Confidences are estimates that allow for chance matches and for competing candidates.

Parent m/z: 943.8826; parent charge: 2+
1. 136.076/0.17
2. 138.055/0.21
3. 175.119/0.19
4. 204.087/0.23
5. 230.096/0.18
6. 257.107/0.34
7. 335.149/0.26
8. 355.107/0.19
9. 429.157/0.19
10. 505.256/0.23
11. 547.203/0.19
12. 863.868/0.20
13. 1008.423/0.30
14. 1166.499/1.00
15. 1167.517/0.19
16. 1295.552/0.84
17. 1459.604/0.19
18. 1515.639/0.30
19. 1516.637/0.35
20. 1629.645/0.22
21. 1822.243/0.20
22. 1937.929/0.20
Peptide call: C(+57.02)PNGYEGTSC(+57.02)QQAVC(+57.02)R (confidence 99%)
Modified residues: carbamidomethylation on C1, carbamidomethylation on C10 and carbamidomethylation on C15
Error: +0.1 ppm
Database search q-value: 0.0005
Observed mass: 1885.751 Da
Assignments:
| m/z | ion |
|---|---|
| 175.119 | y1 |
| 335.149 | y2 |
| 505.256 | y4 |
| 1008.423 | y8 |
| 1166.499 | y10 |
| 1295.552 | y11 |
| 1515.639 | y13 |
| 1629.645 | y14 |
| 863.868 | y15^2 |
| 429.157 | b4 |
| 355.107 | b3-NH3 |
| 230.096 | a2 |
| 136.076 | imm Y |
| 1516.637 | y13 M+1 |

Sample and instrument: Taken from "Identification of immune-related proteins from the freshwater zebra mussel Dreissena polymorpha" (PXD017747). Sample organism: Dreissena polymorpha. Proteins were subjected to digestion with trypsin. Instrument = Q Exactive HF.